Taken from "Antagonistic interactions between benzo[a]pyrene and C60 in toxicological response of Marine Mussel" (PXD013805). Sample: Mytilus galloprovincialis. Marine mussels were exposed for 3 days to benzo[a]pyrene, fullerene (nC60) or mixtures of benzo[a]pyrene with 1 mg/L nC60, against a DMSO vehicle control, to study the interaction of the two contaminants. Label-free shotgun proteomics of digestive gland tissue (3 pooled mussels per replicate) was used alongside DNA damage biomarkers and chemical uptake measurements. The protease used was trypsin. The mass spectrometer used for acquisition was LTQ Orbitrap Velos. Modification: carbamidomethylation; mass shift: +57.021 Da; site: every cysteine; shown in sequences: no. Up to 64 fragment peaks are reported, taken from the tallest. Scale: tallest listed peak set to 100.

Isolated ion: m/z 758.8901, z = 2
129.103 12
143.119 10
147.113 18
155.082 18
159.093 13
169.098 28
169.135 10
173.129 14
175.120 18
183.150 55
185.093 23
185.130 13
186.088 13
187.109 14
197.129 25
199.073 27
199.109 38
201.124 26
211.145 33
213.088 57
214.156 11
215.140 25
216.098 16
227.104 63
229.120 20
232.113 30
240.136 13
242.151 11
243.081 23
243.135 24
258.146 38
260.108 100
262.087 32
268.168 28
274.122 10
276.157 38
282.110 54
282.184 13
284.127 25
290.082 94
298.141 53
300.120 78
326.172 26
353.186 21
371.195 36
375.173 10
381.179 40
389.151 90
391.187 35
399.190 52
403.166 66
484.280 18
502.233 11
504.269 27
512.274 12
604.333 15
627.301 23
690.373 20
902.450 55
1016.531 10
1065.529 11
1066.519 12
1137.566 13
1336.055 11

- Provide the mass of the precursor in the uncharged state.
  1515.766 Da = 2 × (m/z − 1.00728).

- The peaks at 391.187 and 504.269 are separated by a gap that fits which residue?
  Gap 113.082: leucine or isoleucine (L/I), residue mass 113.084.

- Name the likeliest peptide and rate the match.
  #1 VCELLPDSVIDEK (confidence 99%)

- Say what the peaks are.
  129.103 = y1-H2O | 147.113 = y1 | 232.113 = a2 | 258.146 = y2-H2O | 260.108 = b2 | 276.157 = y2 | 282.110 = PDS-H2O internal | 300.120 = PDS internal | 326.172 = LPD internal | 389.151 = b3 | 391.187 = y3 | 399.190 = PDSV internal | 403.166 = CEL internal | 502.233 = b4 | 504.269 = y4 | 512.274 = PDSVI internal | 627.301 = PDSVID internal | 690.373 = y6 | 902.450 = y8

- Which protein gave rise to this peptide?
  Importin N-terminal domain-containing protein (MGAL_10B008018, A0A8B6EVV6), residues 551 to 563.

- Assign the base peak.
  The signal at m/z 260.108 is annotated b2: the first 2 residues (VC), charge 1+.

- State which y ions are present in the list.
  y1, y2, y3, y4, y6 and y8.

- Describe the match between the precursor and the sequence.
  Calculated m/z 758.8818 implies an error of +10.9 ppm.